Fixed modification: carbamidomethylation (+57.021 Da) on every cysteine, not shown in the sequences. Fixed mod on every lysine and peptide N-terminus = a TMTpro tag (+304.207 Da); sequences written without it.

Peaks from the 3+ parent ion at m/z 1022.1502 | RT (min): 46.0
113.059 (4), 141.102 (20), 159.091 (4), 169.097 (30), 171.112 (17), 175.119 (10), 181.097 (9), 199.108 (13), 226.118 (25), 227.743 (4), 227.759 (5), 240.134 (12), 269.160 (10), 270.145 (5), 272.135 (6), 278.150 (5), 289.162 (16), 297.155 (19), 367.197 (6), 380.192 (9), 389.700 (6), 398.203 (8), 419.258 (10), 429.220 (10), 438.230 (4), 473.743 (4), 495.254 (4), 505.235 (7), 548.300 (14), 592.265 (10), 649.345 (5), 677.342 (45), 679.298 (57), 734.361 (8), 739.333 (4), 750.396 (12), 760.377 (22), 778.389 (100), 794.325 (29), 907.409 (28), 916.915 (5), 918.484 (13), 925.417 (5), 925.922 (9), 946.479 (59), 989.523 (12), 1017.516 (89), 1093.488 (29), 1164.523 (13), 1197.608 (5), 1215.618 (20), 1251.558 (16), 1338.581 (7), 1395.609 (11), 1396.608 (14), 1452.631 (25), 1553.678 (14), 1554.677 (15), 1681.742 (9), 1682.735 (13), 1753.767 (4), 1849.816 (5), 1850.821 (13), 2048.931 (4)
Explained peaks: 175.119 -> y1, 289.162 -> y2, 505.235 -> y4, 592.265 -> y5, 679.298 -> y6, 794.325 -> y7, 907.409 -> y8, 1093.488 -> y9, 1164.523 -> y10, 1251.558 -> y11, 1338.581 -> y12, 1395.609 -> y13, 1452.631 -> y14, 1553.678 -> y15, 1681.742 -> y17, 1849.816 -> y19, 925.417 -> y19²⁺, 419.258 -> b1, 548.300 -> b2, 677.342 -> b3, 778.389 -> b4, 946.479 -> b6, 1017.516 -> b7, 1215.618 -> b9, 272.135 -> y2-NH3, 760.377 -> b4-H2O, 1197.608 -> b9-H2O, 649.345 -> a3, 750.396 -> a4, 918.484 -> a6, 989.523 -> a7, 141.102 -> int(PA-CO), 169.097 -> int(PA), 171.112 -> int(TP-CO), 181.097 -> int(TP-H2O), 199.108 -> int(TP), 226.118 -> int(PAG), 240.134 -> int(PAA), 270.145 -> int(TPA), 297.155 -> int(PAGA), 367.197 -> int(APTP), 398.203 -> int(PAGAT), 438.230 -> int(PAAPT), 495.254 -> int(PTPAGA), 159.091 -> immonium W, 925.922 -> y19²⁺ iso1, 1396.608 -> y13 iso1, 1554.677 -> y15 iso1, 1682.735 -> y17 iso1
Candidates:
1) NEETPAAPTPAGATGGSSAWLDSSSENR | very high
Formula: C121[13C]7H199N35[15N]2O50
Monoisotopic mass: 3063.4342 Da
Matched intensity: 91%
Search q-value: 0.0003
Order not shown by the fragments: P5-A6, P8-T9, P10-A11, G12-A13, S25-E26

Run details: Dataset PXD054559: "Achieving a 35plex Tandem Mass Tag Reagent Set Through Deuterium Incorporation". Species: Homo sapiens. Conditions of this sample: material: cells. Protein cleavage by trypsin. Fragmentation mode: HCD.